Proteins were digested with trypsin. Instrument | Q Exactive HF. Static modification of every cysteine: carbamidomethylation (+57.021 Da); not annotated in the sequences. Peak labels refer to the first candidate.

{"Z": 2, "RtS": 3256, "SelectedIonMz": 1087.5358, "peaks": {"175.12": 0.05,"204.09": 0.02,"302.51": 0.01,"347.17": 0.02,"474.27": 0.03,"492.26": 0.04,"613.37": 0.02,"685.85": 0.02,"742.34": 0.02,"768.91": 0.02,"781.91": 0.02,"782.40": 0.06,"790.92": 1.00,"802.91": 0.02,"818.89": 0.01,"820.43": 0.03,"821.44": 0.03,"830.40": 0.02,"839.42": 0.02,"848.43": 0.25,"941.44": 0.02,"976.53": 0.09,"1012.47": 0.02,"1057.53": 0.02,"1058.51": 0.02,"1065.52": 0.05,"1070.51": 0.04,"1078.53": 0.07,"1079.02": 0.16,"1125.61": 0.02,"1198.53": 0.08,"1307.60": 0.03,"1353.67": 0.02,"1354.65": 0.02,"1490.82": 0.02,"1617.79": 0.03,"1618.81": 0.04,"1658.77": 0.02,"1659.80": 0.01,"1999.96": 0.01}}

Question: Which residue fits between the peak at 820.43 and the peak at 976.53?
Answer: Gap of 156.10 observed, consistent with residue mass 156.10 for arginine (R).

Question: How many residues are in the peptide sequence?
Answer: 19 residues in total.

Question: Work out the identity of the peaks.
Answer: y1 (175.12) | y4 (492.26) | y12++ (685.85) | y14-H2O++ (781.91) | y14-NH3++ (782.40) | y14++ (790.92) | y7 (820.43) | y15-H2O++ (839.42) | y15++ (848.43) | b8 (941.44) | y8 (976.53) | b9 (1012.47) | precursor-H2O++ (1078.53) | precursor-NH3++ (1079.02) | b11 (1198.53) | y12-NH3 (1353.67) | b12 (1354.65) | b18 (1999.96)

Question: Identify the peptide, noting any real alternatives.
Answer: SIYDDPIHAADRINTPGYR - high, 99%

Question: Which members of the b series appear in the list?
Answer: b8, b9, b11, b12 and b18.